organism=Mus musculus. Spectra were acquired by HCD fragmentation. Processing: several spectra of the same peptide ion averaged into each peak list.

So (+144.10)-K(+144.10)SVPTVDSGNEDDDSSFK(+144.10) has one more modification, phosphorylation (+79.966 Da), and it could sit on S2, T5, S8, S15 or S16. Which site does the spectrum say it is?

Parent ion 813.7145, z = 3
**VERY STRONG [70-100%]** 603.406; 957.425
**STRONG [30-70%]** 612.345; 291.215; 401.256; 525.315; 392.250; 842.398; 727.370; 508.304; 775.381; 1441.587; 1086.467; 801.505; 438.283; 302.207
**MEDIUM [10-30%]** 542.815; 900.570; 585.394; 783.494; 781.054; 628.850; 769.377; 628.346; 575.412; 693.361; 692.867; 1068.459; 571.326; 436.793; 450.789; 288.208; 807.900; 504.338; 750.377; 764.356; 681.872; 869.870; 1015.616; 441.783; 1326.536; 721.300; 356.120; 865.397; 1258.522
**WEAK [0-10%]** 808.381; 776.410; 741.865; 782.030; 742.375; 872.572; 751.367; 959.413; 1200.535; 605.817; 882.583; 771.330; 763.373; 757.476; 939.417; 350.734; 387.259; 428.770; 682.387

Ion(s) b5 2+ at 401.256, b5 at 801.505 and b6 at 900.570: match for S8, no match for T5. Checked against b5 2+ at 401.256, b3 at 603.406 and b5 at 801.505: S8 fits, no fit for S2. S8 accounts for y4 at 612.345, y6 at 842.398 and y7 at 957.425, which S15 cannot do. The answer is S8, corresponding to (+144.10)-K(+144.10)SVPTVDS(+79.97)GNEDDDSSFK(+144.10).

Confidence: 0.99
Peaks accounted for:
291.215 → y1
302.207 → b3 2+
350.734 → b4 2+
392.250 → b5-H2O 2+
401.256 → b5 2+
438.283 → y2
441.783 → b6-H2O 2+
450.789 → b6 2+
504.338 → b2
508.304 → b7 2+
525.315 → y3
542.815 → b8-H3PO4 2+
571.326 → b9-H3PO4 2+
575.412 → a3
585.394 → b3-H2O
603.406 → b3
612.345 → y4
628.346 → b10-H3PO4 2+
628.850 → b10-H3PO4 2+ M+1
692.867 → b11-H3PO4 2+
693.361 → b11-H3PO4 2+ M+1
721.300 → y12-H3PO4 2+
727.370 → y5
750.377 → b12-H3PO4 2+
781.054 → parent-H3PO4 3+
783.494 → b5-H2O
801.505 → b5
807.900 → b13-H3PO4 2+
842.398 → y6
869.870 → y15-H3PO4 2+
872.572 → a6
900.570 → b6
939.417 → y7-H2O
957.425 → y7
1068.459 → y8-H2O
1086.467 → y8
1441.587 → y12-H3PO4